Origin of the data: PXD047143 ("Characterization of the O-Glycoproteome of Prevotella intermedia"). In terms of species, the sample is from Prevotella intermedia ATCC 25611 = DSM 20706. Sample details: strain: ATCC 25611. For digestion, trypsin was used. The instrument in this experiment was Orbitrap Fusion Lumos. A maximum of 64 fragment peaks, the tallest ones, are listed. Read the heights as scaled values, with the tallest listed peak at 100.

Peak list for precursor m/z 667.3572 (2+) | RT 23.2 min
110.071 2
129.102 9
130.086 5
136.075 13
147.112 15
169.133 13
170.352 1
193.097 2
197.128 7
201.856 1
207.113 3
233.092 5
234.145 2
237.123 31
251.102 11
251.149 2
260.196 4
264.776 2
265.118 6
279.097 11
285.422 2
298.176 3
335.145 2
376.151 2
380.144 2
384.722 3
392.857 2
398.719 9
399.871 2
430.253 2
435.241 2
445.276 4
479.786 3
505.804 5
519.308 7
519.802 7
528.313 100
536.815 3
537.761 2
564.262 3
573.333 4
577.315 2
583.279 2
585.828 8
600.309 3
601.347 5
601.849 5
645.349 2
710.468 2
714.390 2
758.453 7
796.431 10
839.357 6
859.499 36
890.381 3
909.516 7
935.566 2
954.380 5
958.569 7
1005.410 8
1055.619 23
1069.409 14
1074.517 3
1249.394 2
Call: YDPVTK[Carbamidomethyl]QNAIK
Match probability: 0.90
Modifications: carbamidomethylation on K6
Formula: C59H96N16O19
Calculated mass: 1332.7038 Da
Error: -2.9 ppm
Matched intensity: 65%
Precursor neutral mass: 1332.700 Da
Order taken from the database: N8-A9
Identified fragments:
ion	m/z
y1	147.112
y2	260.196
y4	445.276
y5	573.333
y6	758.453
y7	859.499
y7++	430.253
y8	958.569
y8++	479.786
y9	1055.619
y9++	528.313
y10++	585.828
b2	279.097
b3	376.151
b9	1074.517
b9++	537.761
y1-H2O	129.102
y1-NH3	130.086
y9-H2O++	519.308
y9-NH3++	519.802
y10-NH3++	577.315
a2	251.102
int(PV-CO)	169.133
int(PV)	197.128
int(PVT)	298.176
Imm-Y	136.075